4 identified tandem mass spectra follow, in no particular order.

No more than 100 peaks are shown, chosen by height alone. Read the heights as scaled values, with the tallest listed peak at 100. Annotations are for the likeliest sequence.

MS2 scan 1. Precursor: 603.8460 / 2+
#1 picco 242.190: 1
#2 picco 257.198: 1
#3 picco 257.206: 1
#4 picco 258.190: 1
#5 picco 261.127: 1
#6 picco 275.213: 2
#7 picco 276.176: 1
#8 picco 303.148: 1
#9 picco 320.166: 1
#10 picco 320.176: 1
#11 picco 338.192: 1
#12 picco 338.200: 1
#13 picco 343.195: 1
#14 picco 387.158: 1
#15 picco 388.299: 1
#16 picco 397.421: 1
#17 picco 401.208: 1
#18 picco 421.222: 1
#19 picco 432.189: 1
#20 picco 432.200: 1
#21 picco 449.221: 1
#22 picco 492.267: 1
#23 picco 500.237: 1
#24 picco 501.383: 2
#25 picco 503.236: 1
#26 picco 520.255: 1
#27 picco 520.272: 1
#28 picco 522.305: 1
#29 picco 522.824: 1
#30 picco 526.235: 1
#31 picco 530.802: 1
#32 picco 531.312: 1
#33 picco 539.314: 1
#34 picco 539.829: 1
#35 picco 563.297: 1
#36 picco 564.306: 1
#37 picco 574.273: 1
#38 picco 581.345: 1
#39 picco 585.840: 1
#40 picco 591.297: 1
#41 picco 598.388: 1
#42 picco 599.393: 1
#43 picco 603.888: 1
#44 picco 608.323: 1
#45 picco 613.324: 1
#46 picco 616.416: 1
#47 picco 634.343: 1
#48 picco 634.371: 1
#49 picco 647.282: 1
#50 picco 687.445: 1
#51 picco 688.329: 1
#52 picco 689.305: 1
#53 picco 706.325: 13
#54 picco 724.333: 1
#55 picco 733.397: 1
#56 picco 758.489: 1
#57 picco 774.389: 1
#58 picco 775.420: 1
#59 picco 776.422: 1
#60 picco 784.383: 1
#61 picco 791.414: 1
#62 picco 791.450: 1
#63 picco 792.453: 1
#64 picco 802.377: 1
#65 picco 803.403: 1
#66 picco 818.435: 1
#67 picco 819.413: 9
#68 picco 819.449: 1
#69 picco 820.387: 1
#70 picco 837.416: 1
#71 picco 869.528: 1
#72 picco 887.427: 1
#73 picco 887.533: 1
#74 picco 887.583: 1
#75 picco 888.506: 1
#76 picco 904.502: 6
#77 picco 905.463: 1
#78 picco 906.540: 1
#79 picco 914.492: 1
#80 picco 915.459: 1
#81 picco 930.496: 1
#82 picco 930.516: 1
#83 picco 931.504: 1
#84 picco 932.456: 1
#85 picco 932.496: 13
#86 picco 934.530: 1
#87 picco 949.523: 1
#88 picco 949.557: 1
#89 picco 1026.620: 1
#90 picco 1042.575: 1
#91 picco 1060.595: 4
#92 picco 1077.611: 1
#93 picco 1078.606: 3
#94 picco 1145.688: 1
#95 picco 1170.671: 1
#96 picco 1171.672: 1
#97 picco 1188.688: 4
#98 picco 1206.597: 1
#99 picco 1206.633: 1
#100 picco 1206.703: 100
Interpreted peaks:
- parent, 1206.703
- b8, 932.496
- b6, 706.325
- b7, 819.413
- a8, 904.502
- b9, 1060.595
- y2, 275.213
- y4, 501.383
- b5, 591.297
- y8, 887.533
- b6-NH3, 689.305
- a7, 791.414
- y3, 388.299
- b2, 320.176
- b9-H2O, 1042.575
- y6, 687.445
- y7, 758.489
- b4-NH3, 503.236
- b2-NH3, 303.148
- b4, 520.255
- b3, 449.221
- b7-NH3, 802.377
- b9²⁺, 530.802
- b5-NH3, 574.273
- a4, 492.267
- y5, 616.416
- y8-H2O, 869.528
- int(EAAD), 387.158
- b7-H2O²⁺, 401.208
- a3, 421.222
- b8-H2O, 914.492
Best match: YREAADLIKK - probable
Formula: C54H91N15O16; Precursor mass error: +0.5 ppm; Backbone bonds with an ion: 8 of 9; Residues whose order the peaks leave open: Y1-R2

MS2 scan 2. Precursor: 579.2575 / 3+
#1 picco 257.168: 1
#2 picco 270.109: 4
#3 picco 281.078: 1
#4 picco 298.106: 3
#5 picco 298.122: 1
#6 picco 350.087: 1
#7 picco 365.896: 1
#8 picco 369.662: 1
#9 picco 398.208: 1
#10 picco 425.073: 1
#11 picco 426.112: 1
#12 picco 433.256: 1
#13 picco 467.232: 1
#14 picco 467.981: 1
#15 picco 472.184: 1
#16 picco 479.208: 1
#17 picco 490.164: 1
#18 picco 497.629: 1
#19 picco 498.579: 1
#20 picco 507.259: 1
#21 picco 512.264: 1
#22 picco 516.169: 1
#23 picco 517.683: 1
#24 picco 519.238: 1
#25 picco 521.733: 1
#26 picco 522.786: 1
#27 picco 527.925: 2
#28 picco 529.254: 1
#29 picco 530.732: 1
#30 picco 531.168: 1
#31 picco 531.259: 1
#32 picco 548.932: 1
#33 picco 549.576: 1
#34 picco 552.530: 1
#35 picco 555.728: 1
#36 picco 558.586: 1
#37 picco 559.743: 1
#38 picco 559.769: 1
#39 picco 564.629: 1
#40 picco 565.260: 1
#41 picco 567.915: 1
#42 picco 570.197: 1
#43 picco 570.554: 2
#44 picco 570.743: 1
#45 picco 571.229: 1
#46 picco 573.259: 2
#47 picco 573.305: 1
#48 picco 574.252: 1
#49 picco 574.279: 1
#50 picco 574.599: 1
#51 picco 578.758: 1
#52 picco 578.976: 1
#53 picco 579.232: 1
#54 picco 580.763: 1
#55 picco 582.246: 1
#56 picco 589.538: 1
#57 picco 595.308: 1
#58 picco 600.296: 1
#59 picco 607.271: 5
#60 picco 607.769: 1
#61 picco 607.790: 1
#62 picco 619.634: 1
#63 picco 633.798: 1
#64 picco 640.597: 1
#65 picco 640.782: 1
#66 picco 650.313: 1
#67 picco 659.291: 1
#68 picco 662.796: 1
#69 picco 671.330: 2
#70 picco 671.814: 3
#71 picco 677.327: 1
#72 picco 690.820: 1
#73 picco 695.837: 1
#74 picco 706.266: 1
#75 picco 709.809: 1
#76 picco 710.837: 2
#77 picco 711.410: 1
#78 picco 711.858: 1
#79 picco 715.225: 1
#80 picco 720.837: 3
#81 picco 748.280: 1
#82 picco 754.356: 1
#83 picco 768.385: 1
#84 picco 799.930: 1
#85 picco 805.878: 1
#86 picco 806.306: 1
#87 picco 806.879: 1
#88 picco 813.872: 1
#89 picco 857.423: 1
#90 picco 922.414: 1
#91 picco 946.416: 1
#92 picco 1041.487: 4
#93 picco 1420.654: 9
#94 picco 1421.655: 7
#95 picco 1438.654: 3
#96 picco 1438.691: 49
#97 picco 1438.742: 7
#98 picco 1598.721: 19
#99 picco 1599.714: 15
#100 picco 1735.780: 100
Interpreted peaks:
- y14, 1598.721
- y14 13C, 1599.714
- y13-H2O, 1420.654
- y13-H2O 13C, 1421.655
- y11²⁺, 607.271
- y9, 1041.487
- y13, 1438.654
- y13-H2O²⁺, 710.837
- parent-H2O³⁺, 573.259
- y11²⁺ 13C, 607.769
- y12-NH3²⁺, 662.796
- y6, 677.327
Best match: HC(+57.02)PKGDSNYSDRGSR - probable
Formula: C68H106N26O26S; Precursor mass error: +0.8 ppm; Backbone bonds with an ion: 5 of 14; Residues whose order the peaks leave open: P3-K4, G5-D6, S7-Y9, S10-R15

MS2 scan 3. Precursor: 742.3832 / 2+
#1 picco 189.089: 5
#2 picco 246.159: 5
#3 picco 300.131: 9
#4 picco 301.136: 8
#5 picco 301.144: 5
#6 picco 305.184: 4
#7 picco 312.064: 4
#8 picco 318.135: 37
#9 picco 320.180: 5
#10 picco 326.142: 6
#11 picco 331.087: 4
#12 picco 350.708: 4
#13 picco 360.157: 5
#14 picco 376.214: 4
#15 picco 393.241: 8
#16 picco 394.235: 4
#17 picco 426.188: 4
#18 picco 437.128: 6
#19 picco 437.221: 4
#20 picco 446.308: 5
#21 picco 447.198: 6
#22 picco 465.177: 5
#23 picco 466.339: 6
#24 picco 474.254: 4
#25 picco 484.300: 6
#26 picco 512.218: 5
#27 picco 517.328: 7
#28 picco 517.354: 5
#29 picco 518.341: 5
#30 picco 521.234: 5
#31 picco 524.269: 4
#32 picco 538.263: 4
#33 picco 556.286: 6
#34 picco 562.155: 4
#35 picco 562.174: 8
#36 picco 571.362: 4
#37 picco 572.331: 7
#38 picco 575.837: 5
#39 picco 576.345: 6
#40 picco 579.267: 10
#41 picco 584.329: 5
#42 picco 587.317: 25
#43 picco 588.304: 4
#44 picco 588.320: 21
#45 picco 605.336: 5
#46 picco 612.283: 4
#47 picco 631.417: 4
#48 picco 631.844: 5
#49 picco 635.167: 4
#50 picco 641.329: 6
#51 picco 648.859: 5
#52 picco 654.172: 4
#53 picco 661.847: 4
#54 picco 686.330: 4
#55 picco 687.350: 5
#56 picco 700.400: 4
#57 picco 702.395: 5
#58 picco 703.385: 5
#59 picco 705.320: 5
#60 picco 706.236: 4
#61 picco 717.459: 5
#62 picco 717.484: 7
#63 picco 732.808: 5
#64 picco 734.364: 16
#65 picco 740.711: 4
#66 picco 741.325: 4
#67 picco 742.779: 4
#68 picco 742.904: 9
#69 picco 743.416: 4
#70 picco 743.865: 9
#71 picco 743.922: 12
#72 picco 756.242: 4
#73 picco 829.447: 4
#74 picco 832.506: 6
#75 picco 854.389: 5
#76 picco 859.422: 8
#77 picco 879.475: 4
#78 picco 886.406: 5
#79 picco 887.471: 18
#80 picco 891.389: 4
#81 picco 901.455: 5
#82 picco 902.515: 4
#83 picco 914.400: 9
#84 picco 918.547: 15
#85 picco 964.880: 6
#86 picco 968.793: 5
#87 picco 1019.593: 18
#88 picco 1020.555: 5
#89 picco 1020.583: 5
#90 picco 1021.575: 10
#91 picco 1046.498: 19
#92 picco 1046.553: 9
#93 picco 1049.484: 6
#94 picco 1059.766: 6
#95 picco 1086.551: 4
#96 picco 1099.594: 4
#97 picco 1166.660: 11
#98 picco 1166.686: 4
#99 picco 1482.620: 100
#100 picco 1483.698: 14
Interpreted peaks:
- b3, 318.135
- y10, 1019.593
- y9, 918.547
- y11, 1166.660
- b4-H2O, 447.198
- y4, 446.308
- b2, 189.089
- y7, 717.459
Best match: STEFTSNSLAIVSK - probable
Formula: C64H106N16O24; Precursor mass error: -3.2 ppm; Backbone bonds with an ion: 6 of 13; Residues whose order the peaks leave open: S1-T2, S6-N7, S8-A10, I11-K14

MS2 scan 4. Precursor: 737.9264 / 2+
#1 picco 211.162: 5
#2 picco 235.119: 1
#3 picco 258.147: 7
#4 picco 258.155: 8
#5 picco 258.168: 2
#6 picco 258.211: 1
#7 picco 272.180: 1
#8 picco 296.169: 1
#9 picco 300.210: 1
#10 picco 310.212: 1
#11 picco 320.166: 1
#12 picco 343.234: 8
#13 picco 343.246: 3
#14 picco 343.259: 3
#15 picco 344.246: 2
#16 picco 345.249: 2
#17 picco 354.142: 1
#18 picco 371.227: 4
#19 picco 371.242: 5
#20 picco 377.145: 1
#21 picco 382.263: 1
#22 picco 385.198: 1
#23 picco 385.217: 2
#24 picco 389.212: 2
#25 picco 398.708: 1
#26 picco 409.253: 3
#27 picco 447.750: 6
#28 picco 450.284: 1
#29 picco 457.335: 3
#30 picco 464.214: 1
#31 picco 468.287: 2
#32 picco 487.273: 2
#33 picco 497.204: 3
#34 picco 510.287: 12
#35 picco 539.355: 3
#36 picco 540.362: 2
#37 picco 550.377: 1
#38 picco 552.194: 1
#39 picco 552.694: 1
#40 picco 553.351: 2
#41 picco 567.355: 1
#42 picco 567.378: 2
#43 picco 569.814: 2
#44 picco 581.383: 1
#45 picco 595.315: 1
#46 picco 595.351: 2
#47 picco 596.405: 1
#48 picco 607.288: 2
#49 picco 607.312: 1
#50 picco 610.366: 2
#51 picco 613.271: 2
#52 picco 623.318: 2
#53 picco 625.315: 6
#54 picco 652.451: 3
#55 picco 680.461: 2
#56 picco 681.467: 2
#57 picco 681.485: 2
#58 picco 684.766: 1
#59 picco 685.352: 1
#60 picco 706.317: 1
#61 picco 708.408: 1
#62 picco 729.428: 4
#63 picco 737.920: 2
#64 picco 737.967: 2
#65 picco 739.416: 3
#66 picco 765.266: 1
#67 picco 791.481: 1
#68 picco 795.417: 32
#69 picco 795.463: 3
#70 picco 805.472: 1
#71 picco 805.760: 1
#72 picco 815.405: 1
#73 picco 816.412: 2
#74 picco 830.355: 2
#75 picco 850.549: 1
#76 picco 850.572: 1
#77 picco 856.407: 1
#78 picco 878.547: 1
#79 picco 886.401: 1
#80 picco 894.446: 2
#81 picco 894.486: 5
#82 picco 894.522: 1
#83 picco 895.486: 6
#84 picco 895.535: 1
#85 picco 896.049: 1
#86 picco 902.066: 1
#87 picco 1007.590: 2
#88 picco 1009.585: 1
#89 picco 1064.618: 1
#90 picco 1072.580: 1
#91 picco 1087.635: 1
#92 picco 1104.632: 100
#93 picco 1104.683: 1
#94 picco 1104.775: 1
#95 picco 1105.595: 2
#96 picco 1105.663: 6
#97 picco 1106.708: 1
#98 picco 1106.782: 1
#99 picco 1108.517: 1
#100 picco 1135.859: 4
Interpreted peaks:
- y10, 1104.632
- y7, 795.417
- y4, 510.287
- b3, 258.147
- y5, 625.315
- y8²⁺, 447.750
- y8, 894.486
- parent-NH3²⁺, 729.428
- b4, 371.227
- y9, 1007.590
- y7-H2O²⁺, 389.212
- b5, 468.287
- int(PLVGLD), 595.351
- y5-H2O, 607.288
- int(HP), 235.119
- b9, 850.549
- b5-H2O, 450.284
- int(DTH), 354.142
- b6, 581.383
Best match: SLGIPLVGLDTHPR - confident
Formula: C66H111N19O19; Precursor mass error: +5.3 ppm; Backbone bonds with an ion: 7 of 13; Residues whose order the peaks leave open: S1-G3, G8-L9, T11-R14

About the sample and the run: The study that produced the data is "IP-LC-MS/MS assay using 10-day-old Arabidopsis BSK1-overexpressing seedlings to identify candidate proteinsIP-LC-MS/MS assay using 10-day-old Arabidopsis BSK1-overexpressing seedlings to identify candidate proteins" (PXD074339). Organism(s): Arabidopsis thaliana. Experimental condition: material: seedlings; time: 10 days; extract: anti-GFP immunoprecipitation. Enzyme used for proteolysis: trypsin. Acquisition: CID on timsTOF Pro.